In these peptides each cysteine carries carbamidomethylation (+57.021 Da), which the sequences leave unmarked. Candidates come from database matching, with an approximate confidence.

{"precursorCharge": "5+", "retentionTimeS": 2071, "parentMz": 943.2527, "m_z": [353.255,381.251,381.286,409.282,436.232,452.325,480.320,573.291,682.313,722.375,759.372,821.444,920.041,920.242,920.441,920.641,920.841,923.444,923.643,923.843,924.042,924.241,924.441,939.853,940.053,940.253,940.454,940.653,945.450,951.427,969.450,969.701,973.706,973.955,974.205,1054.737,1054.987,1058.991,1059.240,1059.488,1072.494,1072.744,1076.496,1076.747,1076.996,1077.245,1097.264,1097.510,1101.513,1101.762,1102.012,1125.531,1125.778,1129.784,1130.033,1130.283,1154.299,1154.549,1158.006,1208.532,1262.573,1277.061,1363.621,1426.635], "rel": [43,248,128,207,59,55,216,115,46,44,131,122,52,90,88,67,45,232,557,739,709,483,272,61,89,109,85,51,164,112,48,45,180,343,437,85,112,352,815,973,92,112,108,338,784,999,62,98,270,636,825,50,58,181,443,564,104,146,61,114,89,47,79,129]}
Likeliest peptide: VPLVAPEDLRDDIIENAPTTHTEEYSGEEKTWMWWHNFR
Confidence: probable, 90%
Modifications: none
Monoisotopic mass: 4711.2078 Da
Explained intensity: 30%
Bond coverage: 15 of 38
Organism: Homo sapiens
Residues whose order the peaks leave open: P2-V4, P6-D8, L9-A17, P18-T20, E23-K30, N37-R39
Matched peaks: 436.232 = y3, 573.291 = y4, 759.372 = y5, 945.450 = y6, 1076.496 = y7, 1262.573 = y8, 1363.621 = y9, 682.313 = y9 2+, 1158.006 = y17 2+, 1208.532 = y18 2+, 1277.061 = y19 2+, 1426.635 = y22 2+, 951.427 = y22 3+, 923.444 = y38 5+, 409.282 = b4, 480.320 = b5, 821.444 = b8, 381.286 = a4, 452.325 = a5, 939.853 = precursor-NH3 5+, 923.643 = y38 5+ isotope, 923.843 = y38 5+ 2nd isotope, 924.042 = y38 5+ 3rd isotope, 940.053 = precursor-NH3 5+ isotope, 940.253 = precursor-NH3 5+ 2nd isotope, 940.454 = precursor-NH3 5+ 3rd isotope

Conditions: The sample was sourced from Homo sapiens. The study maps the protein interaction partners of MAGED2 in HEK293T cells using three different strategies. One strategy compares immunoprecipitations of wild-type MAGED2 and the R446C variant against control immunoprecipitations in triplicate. Sample details: strain: HEK293T; material: cells; treatment: MAGED2 R446C bait; genotype: MAGED2 R446C. Enzymatic digestion was performed using trypsin. Note that fragmentation was by HCD.